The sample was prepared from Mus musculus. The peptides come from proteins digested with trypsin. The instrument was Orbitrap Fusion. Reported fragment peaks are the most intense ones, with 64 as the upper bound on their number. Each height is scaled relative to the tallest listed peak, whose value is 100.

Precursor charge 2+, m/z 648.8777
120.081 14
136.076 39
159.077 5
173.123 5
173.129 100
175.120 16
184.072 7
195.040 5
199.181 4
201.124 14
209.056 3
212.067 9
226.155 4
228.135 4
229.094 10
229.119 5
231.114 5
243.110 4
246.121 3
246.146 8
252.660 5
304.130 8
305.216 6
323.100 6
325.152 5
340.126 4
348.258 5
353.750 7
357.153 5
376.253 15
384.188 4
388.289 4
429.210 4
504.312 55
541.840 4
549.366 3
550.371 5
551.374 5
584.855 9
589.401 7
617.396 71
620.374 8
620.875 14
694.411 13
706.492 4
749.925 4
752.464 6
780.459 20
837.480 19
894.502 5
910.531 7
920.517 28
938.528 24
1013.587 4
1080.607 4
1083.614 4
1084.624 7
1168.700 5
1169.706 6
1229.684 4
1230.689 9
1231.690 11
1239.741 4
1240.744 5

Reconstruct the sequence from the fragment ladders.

Converting the precursor at m/z 648.8777 (2+) to neutral mass gives 1295.741 Da.

b series from the N-terminal end, starting value H+ (1.007):
b1 376.253: +375.246 = A with the terminal +304.21
b2 504.312: +128.059 = Q
b3 617.396: +113.084 = L/I
b4 780.459: +163.063 = Y
b5 837.480: +57.021 = G
b6 938.528: +101.048 = T
From the end of the b ladder to the whole peptide (MH+, less water): 340.21 = a stretch of undetermined residues

So far the sequence reads (tmtpro)-AQLYGT<340.21>, with masses in place of the unread parts. Read L as L or I.

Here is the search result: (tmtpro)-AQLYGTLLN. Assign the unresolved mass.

340.21: LLN, 340.211 by calculation
Its calculated mass is 1295.741 Da, and the precursor gives 1295.741.

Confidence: very strong
Labelled peaks: 136.076 is imm(Y); 159.077 is internal GT; 228.135 is y2-18; 229.119 is y2-17; 246.146 is y2; 305.216 is intact tag; 348.258 is a1; 376.253 is b1; 504.312 is b2; 589.401 is a3; 617.396 is b3; 752.464 is a4; 780.459 is b4; 837.480 is b5; 910.531 is a6; 920.517 is b6-18; 938.528 is b6